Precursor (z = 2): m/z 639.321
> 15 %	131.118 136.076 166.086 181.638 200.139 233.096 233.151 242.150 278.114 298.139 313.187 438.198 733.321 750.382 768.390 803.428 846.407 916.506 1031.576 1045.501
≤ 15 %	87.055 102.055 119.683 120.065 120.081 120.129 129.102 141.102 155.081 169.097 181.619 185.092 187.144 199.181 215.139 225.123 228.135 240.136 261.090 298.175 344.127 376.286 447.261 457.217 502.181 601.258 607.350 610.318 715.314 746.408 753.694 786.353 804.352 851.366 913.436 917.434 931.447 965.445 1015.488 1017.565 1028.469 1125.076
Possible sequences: {"LQAPAEGTYNLT": "99%"}
PTMs: none; Elemental formula: C56H88N14O20; Observed mass: 1276.627 Da; Peptide ends: one end was not made by the enzyme; Residues the ladder does not order: L1-Q2, P4-E6, G7-T8
Explained peaks: {"120.065": "y1 +T", "233.151": "y2 +L", "965.445": "y9", "242.150": "b2 +LQ", "313.187": "b3 +A", "610.318": "b6 +PAE", "768.390": "b8 +GT", "931.447": "b9 +Y", "1045.501": "b10 +N", "102.055": "y1-H2O", "215.139": "y2-H2O", "851.366": "y8-NH3", "225.123": "b2-NH3", "750.382": "b8-H2O", "913.436": "b9-H2O", "1028.469": "b10-NH3", "240.136": "internal APA", "298.139": "internal PAE", "87.055": "N immonium", "136.076": "Y immonium"}

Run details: Organism(s): Arabidopsis thaliana. The study asks how light and the E3 ligase COP1 control intron retention and nuclear detainment of intron-retained transcripts through the spliceosome during Arabidopsis seedling photomorphogenesis. For this proteomics part, tagged dominant cop1-6 suppressor proteins (DCS1–DCS6) were immunoprecipitated from overexpression lines, and co-purified proteins were identified to define the DCS interactomes and their links to the spliceosome. Recorded for this sample: genotype: DCS1 overexpression (YFP tag); treatment: immunoprecipitation bait DCS1 (YFP tag). Proteins were subjected to digestion with trypsin. Tandem mass spectra were obtained on Orbitrap Fusion by means of HCD fragmentation.